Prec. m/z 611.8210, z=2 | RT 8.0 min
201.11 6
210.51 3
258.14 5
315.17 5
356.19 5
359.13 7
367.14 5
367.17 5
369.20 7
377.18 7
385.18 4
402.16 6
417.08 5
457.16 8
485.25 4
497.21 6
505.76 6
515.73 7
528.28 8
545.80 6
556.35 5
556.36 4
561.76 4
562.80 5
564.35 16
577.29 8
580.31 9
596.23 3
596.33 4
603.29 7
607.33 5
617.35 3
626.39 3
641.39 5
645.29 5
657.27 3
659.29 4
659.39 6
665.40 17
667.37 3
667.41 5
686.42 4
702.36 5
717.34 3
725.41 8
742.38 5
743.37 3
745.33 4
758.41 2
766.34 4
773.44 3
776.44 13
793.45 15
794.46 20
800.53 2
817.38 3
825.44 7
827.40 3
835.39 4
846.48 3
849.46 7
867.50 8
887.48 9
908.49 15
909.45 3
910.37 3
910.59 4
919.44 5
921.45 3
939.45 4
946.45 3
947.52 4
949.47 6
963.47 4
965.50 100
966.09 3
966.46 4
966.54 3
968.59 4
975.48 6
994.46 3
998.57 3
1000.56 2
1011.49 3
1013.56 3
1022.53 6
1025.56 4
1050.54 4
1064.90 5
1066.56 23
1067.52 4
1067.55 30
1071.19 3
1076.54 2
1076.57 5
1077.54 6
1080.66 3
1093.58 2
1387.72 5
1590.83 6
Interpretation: [Carbamidomethyl]-VTGDQTYLLR (fairly high, 85%); alternatively another sequence or form (very low, 15%)
Formula: C53H87N15O18; Precursor error: -6.5 ppm; Bond coverage: 6 of 9; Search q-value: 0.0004; Species: Mus musculus
Fragment annotation: 258.14 = b2 | 315.17 = b3 | 402.16 = int(TGDQ) | 564.35 = y4 | 659.29 = b6 | 665.40 = y5 | 776.44 = y6-NH3 | 793.45 = y6 | 908.49 = y7 | 965.50 = y8 | 1066.56 = y9

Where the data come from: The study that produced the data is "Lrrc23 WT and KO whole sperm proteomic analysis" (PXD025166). Species: Mus musculus. Sperm lysed in 6 M urea, methanol-chloroform precipitation, Rapigest, DTT reduction, iodoacetamide alkylation, in-solution trypsin digestion, C18 tip cleanup; nanoLC C18 18-min gradient on timsTOF Pro, positive mode. The sample: material: sperm; genotype: wild type; extract: urea lysate, trypsin digest. Digestion: trypsin. Analysis was carried out on timsTOF Pro.